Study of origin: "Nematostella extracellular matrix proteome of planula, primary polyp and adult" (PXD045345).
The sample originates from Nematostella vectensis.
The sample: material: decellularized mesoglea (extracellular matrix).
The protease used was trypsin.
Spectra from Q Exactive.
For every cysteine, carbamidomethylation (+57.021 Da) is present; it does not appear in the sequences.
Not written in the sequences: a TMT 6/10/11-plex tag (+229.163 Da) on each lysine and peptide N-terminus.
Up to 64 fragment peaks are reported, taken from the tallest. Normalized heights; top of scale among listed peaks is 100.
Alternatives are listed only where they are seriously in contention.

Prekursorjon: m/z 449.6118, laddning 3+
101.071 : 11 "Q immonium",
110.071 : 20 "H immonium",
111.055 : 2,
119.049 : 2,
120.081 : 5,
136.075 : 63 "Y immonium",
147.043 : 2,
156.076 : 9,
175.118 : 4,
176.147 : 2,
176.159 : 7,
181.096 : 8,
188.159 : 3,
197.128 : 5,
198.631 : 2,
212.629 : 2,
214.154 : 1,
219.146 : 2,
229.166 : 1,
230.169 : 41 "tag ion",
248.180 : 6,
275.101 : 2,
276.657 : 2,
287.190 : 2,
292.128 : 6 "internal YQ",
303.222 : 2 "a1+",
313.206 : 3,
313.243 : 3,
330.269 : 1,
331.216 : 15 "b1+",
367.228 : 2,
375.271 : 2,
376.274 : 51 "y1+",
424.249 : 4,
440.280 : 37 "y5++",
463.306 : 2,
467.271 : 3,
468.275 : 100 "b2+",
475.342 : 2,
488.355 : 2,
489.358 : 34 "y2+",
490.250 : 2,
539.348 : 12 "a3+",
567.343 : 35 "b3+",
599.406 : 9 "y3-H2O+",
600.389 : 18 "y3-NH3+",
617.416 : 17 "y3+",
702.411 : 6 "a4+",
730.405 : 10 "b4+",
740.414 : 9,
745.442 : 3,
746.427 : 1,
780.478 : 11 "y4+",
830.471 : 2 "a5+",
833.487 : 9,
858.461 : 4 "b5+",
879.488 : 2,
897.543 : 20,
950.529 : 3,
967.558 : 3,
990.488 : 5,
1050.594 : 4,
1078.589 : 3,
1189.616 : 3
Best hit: THVYQIK - 0.99
Modified residues: only the fixed ones | Elemental formula: C57[13C]8H105N13[15N]2O15 | Intensity explained: 76% | Protein: C3/C5 convertase (NvBf-1, B9X082) | Residues: 412-418 | Organism: Nematostella vectensis | Measured neutral mass: 1345.814 Da